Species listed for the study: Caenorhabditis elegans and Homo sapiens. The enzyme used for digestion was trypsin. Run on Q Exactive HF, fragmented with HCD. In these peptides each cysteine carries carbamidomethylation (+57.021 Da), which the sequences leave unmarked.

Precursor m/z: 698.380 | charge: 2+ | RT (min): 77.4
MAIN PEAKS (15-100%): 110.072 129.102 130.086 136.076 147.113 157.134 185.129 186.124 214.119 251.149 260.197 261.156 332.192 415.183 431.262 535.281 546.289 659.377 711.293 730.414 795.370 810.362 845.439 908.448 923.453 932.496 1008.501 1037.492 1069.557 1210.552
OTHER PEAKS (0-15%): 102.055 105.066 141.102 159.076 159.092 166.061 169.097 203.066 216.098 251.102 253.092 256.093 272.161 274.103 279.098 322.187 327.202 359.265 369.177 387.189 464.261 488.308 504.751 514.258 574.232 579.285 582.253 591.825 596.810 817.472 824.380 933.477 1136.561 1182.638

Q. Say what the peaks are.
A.
| m/z | ion |
|---|---|
| 147.113 | y1 |
| 260.197 | y2 |
| 359.265 | y3 |
| 488.308 | y4 |
| 817.472 | y7 |
| 932.496 | y8 |
| 1069.557 | y9 |
| 535.281 | y9++ |
| 1182.638 | y10 |
| 591.825 | y10++ |
| 214.119 | b2 |
| 327.202 | b3 |
| 464.261 | b4 |
| 579.285 | b5 |
| 795.370 | b7 |
| 908.448 | b8 |
| 1037.492 | b9 |
| 1136.561 | b10 |
| 129.102 | y1-H2O |
| 130.086 | y1-NH3 |
| 186.124 | a2 |
| 203.066 | DS internal |
| 251.149 | IH internal |
| 253.092 | HD internal |
| 102.055 | imm. E |
| 110.072 | imm. H |

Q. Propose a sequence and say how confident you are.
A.
#1 NVIHDSEIEVIK	99%